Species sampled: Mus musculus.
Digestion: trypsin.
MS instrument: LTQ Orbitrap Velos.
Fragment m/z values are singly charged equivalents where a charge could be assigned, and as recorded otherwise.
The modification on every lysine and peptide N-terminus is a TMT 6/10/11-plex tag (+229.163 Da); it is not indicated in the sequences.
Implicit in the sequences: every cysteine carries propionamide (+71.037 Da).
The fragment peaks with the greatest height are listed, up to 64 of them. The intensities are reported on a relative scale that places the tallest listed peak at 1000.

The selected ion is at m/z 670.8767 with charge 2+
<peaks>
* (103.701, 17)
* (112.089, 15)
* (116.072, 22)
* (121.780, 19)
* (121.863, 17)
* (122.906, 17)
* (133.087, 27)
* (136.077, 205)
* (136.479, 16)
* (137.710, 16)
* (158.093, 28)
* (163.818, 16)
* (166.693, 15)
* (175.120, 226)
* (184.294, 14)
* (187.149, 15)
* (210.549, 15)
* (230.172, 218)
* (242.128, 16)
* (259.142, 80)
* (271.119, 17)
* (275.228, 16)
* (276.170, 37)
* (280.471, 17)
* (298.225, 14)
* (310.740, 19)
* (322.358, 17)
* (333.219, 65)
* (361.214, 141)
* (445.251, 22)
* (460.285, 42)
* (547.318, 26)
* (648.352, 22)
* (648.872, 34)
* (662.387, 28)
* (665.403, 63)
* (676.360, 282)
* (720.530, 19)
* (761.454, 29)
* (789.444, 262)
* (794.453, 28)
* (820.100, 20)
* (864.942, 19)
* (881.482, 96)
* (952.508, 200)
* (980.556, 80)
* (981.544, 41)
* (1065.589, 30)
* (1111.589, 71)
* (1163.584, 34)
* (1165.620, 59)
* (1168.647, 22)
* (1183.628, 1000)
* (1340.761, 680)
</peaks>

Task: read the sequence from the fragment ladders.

The precursor ion (m/z 670.8767, charge 2+) has a neutral mass of 1339.739 Da.

y ions, from the C-terminus, starting at water plus a proton (19.018):
y1 175.120: +156.102 = R
y2 276.170: +101.050 = T
y? 665.403: +389.233 = residues left unassigned
y? 794.453: +129.050 = E
y? 881.482: +87.029 = S
y? 980.556: +99.074 = V
The whole peptide (MH+) lies 360.19 above the last y ion, matching M with the terminal +229.16

From the N-terminus, the b series, with one proton (1.007) as its origin:
b1 361.214: +360.207 = M with the terminal +229.16
b2 460.285: +99.071 = V
b3 547.318: +87.033 = S
b4 676.360: +129.042 = E
b5 789.444: +113.084 = L/I
b6 952.508: +163.064 = Y
b7 1065.589: +113.081 = L/I
End of the b ladder to MH+ - H2O: 257.15 = maybe R + T; order not shown

Matched to MVSEIYLTR, 1339.737 Da calc. These steps cannot tell L from I.

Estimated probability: 99%
Fragment matches:
- y1 +R, 175.120
- y2 +T, 276.170
- y5 +IYL, 665.403
- y6 +E, 794.453
- y7 +S, 881.482
- y8 +V, 980.556
- b1 +M, 361.214
- b2 +V, 460.285
- b3 +S, 547.318
- b4 +E, 676.360
- b5 +I, 789.444
- b6 +Y, 952.508
- b7 +L, 1065.589
- y1-NH3, 158.093
- y2-NH3, 259.142
- a1, 333.219
- a5, 761.454
- prec, 1340.761
- imm. R-NH3, 112.089
- imm. Y, 136.077
- intact tag, 230.172